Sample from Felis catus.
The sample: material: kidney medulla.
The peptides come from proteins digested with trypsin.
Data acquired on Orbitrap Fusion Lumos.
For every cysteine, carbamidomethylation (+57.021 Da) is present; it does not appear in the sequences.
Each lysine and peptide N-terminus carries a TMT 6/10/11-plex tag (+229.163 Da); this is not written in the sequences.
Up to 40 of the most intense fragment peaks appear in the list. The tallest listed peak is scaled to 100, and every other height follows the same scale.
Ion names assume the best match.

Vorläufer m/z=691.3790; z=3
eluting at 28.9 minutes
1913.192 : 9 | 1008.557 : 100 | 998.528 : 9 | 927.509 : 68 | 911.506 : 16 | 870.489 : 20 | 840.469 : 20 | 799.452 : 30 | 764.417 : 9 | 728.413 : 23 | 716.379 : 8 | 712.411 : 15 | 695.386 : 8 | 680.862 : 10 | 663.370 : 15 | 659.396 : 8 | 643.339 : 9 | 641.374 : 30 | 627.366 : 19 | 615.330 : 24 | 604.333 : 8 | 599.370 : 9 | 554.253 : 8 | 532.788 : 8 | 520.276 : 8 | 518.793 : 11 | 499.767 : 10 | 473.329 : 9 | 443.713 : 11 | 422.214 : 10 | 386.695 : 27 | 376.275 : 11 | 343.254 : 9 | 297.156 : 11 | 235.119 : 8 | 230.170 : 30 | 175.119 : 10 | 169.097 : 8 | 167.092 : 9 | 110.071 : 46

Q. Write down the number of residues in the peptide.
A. 19 residues long.

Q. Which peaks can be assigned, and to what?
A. 175.119 is y1 +R, 641.374 is y6, 712.411 is y7 +A, 840.469 is y8 +Q, 911.506 is y9 +A, 1008.557 is y10 +P, 615.330 is b4, 728.413 is b5 +L, 799.452 is b6 +A, 870.489 is b7 +A, 927.509 is b8 +G, 532.788 is b9(2+) +H, 680.862 is b12(2+) +PAQ, 716.379 is b13(2+) +A, 695.386 is y7-NH3, 169.097 is PA internal, 235.119 is HP internal, 297.156 is PAQ internal, 110.071 is Imm-H, 230.170 is whole tag

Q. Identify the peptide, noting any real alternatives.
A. EANALAAGHPAQAPAINAR
How sure: firm, 99%

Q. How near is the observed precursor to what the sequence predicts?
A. Theoretical m/z = 691.3781, thus error = +1.3 ppm.

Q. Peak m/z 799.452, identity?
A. For m/z 799.452, the assignment is b6: the first 6 residues (EANALA), charge 1+.

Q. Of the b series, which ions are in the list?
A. b4, b5, b6, b7, b8, b9, b12 and b13.

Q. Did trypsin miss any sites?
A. Missed cleavages: none.